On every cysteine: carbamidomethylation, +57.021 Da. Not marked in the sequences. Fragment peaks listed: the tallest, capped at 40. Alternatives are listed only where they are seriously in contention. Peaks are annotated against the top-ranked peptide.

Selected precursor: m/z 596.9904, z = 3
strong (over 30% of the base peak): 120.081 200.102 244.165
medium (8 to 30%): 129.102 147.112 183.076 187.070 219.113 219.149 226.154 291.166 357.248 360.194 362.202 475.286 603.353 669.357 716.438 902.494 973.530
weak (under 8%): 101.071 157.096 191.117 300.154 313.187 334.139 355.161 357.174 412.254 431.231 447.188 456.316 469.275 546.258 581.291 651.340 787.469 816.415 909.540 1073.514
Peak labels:
ion	m/z
y1 +K	147.112
y2 +P	244.165
y3 +I	357.248
y4 +V	456.316
y5 +M(+15.99)	603.353
y6 +L	716.438
y7 +A	787.469
y8 +D	902.494
y9 +A	973.530
b2 +AQ	200.102
b3 +L	313.187
b5 +GV	469.275
b7 +EA	669.357
b8 +F	816.415
b11 +ADA	1073.514
y1-18	129.102
y2-18	226.154
y9-64	909.540
b2-17	183.076
b6-17	581.291
b7-18	651.340
int GV	157.096
int AD	187.070
int AF-28	191.117
int AF	219.113
int VEA	300.154
int FAD	334.139
int GVEA	357.174
int LM(+15.99)V	360.194
int ALM(+15.99)V	431.231
int DALM(+15.99)	447.188
imm Q	101.071
imm F	120.081
Proposed sequence: AQLGVEAFADALM(+15.99)VIPK
Confidence: 99%
Modifications: oxidation on M13 | Molecular formula: C81H133N19O24S | Calculated mass: 1787.9492 Da | Explained intensity: 91% | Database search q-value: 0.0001 | Species: Marchantia polymorpha | Neutral mass: 1787.949 Da | Stretches of unproven order: A1-Q2, G4-V5, E6-A7

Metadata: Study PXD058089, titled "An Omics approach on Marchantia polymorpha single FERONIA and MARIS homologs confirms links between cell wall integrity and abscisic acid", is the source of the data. The origin of the sample is Marchantia polymorpha. Digestion protease: trypsin. Measured on Q Exactive Plus (HCD).